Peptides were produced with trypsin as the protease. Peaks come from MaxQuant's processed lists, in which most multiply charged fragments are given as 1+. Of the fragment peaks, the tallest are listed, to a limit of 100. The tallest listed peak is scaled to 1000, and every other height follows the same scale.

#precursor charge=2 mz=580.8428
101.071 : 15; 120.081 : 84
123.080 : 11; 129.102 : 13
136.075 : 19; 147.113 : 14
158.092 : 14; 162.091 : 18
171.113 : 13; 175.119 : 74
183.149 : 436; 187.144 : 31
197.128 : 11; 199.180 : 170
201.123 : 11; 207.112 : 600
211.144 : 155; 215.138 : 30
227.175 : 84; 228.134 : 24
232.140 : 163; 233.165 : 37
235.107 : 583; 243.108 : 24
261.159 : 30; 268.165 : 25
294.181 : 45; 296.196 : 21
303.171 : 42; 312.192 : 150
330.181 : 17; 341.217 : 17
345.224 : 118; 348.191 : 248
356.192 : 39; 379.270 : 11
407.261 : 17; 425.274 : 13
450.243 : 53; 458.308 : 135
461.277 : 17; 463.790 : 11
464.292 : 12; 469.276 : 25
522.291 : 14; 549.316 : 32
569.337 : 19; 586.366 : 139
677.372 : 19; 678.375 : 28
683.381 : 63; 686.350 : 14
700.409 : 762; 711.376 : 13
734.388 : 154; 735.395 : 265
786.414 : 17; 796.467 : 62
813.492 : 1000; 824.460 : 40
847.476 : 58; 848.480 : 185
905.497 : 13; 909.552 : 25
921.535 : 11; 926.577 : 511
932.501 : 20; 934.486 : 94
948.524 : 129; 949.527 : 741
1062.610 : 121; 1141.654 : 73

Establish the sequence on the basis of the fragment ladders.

Precursor record: m/z 580.8428 | charge 2+ | neutral mass 1159.671 Da.

With water plus a proton (19.018) as the starting point, the y ladder from the C-terminus reads:
y1 175.119: +156.101 = R
y2 232.140: +57.021 = G
y3 345.224: +113.084 = L/I
y4 458.308: +113.084 = L/I
y5 586.366: +128.058 = Q
y6 700.409: +114.043 = N
y7 813.492: +113.083 = L/I
y8 926.577: +113.085 = L/I
From the end of the y ladder to the whole peptide (MH+): 234.10 = a gap (could be A + Y, or F + S, or H + P, in either order)

Take a proton (1.007) as the start and read the b series from the N-terminus:
b2 235.107: +234.100 = a gap (could be A + Y, or F + S, or H + P, in either order)
b3 348.191: +113.084 = L/I
b4 461.277: +113.086 = L/I

So far the sequence reads <gap 234.100>LLNQLLGR, with masses in place of the unread parts. Read L as L or I.

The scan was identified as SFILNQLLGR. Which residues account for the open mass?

SF accounts for the 234.100 gap (calc. 234.100).
Whole peptide: calculated 1159.671 Da, measured 1159.671.

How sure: 0.99
Annotation:
175.12 y1
232.14 y2
345.22 y3
458.31 y4
586.37 y5
700.41 y6
813.49 y7
926.58 y8
463.79 y8²⁺
235.11 b2
348.19 b3
461.28 b4
158.09 y1-NH3
569.34 y5-NH3
683.38 y6-NH3
796.47 y7-NH3
909.55 y8-NH3
330.18 b3-H2O
686.35 b6-NH3
207.11 a2
171.11 int(LG)
199.18 int(IL-CO)
227.18 int(IL)
228.13 int(LN)
233.17 int(FI-CO)
243.11 int(NQ)
261.16 int(FI)
341.22 int(ILN)
356.19 int(LNQ)
469.28 int(ILNQ)
101.07 Imm-Q
120.08 Imm-F
464.29 y8²⁺ iso1